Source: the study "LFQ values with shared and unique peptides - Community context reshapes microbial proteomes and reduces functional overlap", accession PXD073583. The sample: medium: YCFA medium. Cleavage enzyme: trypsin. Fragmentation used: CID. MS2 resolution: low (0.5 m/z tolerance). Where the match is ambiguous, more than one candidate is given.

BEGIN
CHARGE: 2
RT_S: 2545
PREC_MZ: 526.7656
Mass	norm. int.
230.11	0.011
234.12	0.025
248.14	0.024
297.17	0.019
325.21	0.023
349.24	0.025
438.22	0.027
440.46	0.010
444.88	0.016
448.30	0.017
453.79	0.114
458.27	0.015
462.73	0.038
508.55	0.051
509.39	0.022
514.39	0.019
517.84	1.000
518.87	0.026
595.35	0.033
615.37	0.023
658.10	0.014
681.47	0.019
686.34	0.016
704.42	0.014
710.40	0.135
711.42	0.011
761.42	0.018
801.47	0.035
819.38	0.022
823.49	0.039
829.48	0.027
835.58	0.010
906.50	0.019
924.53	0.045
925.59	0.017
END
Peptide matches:
1. AGTIDFVDSK, 0.99
Modifications: none; Molecular formula: C46H73N11O17; Calculated monoisotopic mass: 1051.5186 Da; Cleavages seen: 7 of 9; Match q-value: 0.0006; Measured neutral mass: 1051.517 Da
Peaks accounted for:
234.12,y_2
325.21,b_4-H2O
349.24,y_3
448.30,y_4
453.79,y_8-H2O^2+
458.27,b_5
462.73,y_8^2+
517.84,p-H2O^2+
595.35,y_5
704.42,b_7
710.40,y_6
711.42,y_6 isotope
801.47,b_8-H2O
819.38,b_8
823.49,y_7
924.53,y_8
925.59,y_8 isotope